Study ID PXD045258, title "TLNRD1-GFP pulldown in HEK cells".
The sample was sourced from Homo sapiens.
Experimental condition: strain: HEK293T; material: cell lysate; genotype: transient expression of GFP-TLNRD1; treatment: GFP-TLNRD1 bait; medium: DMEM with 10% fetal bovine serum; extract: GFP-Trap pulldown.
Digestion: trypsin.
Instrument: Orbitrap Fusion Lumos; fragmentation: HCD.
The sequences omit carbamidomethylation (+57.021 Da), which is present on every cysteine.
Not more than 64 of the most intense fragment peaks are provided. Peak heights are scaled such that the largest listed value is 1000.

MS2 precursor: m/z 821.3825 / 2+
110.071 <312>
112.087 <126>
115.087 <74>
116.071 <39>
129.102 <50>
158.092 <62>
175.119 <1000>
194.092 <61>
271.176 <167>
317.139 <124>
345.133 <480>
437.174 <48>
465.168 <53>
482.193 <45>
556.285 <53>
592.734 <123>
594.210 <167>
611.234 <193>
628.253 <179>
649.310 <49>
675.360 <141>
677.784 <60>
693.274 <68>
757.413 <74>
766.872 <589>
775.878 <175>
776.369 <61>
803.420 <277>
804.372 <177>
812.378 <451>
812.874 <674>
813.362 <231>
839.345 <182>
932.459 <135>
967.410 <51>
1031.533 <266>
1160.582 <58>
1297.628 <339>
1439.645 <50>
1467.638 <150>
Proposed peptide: (fo)-CRHEVEQGCAVLR (prob. 0.85)
Precursor mass error: -0.4 ppm
Backbone bonds with an ion: 10 of 12
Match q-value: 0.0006
Protein match: Talin rod domain-containing protein 1 (TLNRD1, Q9H1K6)
Species: Homo sapiens
Observed mass: 1640.750 Da
Order not fixed by the main ion series: C1-R2, G8-C9
Fragment assignments: y1+ (175.119); prec-NH3++ (812.874); b2+ (345.133); prec-H2O++ (812.378); y11+ (1297.628); imm(H) (110.071); y7+ (803.420); y9+ (1031.533); b4+ (611.234); b6+ (839.345); b10++ (628.253); b4-NH3+ (594.210); y2-NH3+ (271.176); b12+ (1467.638); y6+ (675.360); y8+ (932.459); imm(R-NH3) (112.087); a2+ (317.139); b9++ (592.734); b5-NH3+ (693.274); y1-NH3+ (158.092); b11++ (677.784); y10+ (1160.582); b3-NH3+ (465.168); b7+ (967.410); a12+ (1439.645); y11++ (649.310); b3+ (482.193)